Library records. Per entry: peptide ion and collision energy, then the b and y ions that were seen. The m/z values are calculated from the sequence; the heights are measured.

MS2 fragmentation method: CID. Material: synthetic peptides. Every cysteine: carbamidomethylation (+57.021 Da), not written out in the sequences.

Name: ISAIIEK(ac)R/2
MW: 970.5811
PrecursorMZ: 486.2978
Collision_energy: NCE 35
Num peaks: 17
175.119 3 y1
201.123 11 b2
272.160 15 b3
294.179 1 y4²⁺
345.224 11 y2
385.245 44 b4
386.240 19 y6²⁺
399.242 4 b7²⁺
429.756 4 y7²⁺
474.267 47 y3
498.329 10 b5
587.351 100 y4
627.371 4 b6
700.435 27 y5
771.472 40 y6
797.477 5 b7
858.504 11 y7

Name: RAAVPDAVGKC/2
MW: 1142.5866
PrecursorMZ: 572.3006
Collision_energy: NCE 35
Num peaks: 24
179.048 14 y1
299.183 2 b3
307.143 6 y2
341.188 2 b7²⁺
364.165 20 y3
390.722 1 b8²⁺
398.251 28 b4
419.233 1 b9²⁺
458.731 4 y9²⁺
463.233 9 y4
483.280 14 b10²⁺
494.250 5 y10²⁺
495.304 3 b5
534.270 40 y5
610.331 50 b6
649.297 6 y6
681.368 25 b7
746.350 20 y7
780.436 100 b8
837.458 51 b9
845.419 2 y8
916.456 1 y9
965.553 42 b10
987.493 2 y10

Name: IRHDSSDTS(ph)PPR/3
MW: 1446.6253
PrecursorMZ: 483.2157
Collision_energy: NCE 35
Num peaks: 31
175.119 9 y1
185.116 6 y3²⁺
204.129 2 b3²⁺
261.643 33 b4²⁺
270.192 13 b2
272.172 7 y2
305.159 43 b5²⁺
319.139 9 y5²⁺
348.675 17 b6²⁺
369.224 96 y3
376.652 7 y6²⁺
406.188 100 b7²⁺
407.251 18 b3
420.168 4 y7²⁺
456.712 26 b8²⁺
463.684 30 y8²⁺
521.198 13 y9²⁺
522.278 20 b4
536.223 14 y4
540.211 10 b9²⁺
588.738 4 b10²⁺
589.727 15 y10²⁺
609.310 10 b5
637.271 29 y5
667.778 4 y11²⁺
696.342 8 b6
752.297 13 y6
811.369 10 b7
839.329 8 y7
912.417 1 b8
926.362 4 y8